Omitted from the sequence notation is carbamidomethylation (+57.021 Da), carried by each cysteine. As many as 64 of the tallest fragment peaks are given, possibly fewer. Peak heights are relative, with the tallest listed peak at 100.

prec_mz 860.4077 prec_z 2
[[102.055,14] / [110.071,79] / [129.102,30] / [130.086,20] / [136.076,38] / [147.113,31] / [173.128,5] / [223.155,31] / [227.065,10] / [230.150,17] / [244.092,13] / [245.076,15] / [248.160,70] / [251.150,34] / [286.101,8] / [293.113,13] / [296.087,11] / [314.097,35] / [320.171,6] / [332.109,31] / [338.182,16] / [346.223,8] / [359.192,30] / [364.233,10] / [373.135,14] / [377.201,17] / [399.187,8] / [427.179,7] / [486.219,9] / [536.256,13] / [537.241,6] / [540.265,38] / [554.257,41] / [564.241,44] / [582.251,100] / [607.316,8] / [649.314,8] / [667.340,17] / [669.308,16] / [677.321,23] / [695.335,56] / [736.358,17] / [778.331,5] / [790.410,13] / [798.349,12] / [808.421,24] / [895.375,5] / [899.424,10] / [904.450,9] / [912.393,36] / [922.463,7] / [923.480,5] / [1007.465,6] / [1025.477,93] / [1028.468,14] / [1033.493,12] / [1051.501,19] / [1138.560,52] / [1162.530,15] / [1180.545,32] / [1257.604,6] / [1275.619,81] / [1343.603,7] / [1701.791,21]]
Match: EDSIHILNEEYETK
Reliability: 0.99
Lower-ranked matches: n/a
Modified residues: none; Monoisotopic mass: 1718.7999 Da; Mass error: +0.5 ppm; Precursor neutral mass: 1718.801 Da
Identified fragments:
102.06	a1
110.07	immonium H
129.10	y1-H2O
130.09	y1-NH3
136.08	immonium Y
147.11	y1
223.16	int IH-CO
227.07	b2-H2O
230.15	y2-H2O
244.09	int NE
245.08	b2
248.16	y2
251.15	int IH
293.11	int EY
314.10	b3-H2O
320.17	int SIH-H2O
332.11	b3
338.18	int SIH
359.19	y3-H2O
364.23	int IHI
373.14	int NEE
377.20	y3
427.18	b4-H2O
486.22	int LNEE
540.27	y4
554.26	a5
564.24	b5-H2O
582.25	b5
667.34	a6
669.31	y5
677.32	b6-H2O
695.34	b6
790.41	b7-H2O
798.35	y6
808.42	b7
904.45	b8-H2O
912.39	y7
922.46	b8
1007.47	y8-H2O
1025.48	y8
1033.49	b9-H2O
1051.50	b9
1138.56	y9
1162.53	b10-H2O
1180.55	b10
1257.60	y10-H2O
1275.62	y10
1343.60	b11

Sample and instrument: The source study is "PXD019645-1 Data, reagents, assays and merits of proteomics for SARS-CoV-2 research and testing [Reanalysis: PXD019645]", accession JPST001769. The digest was prepared with trypsin. Instrument: Orbitrap Fusion Lumos.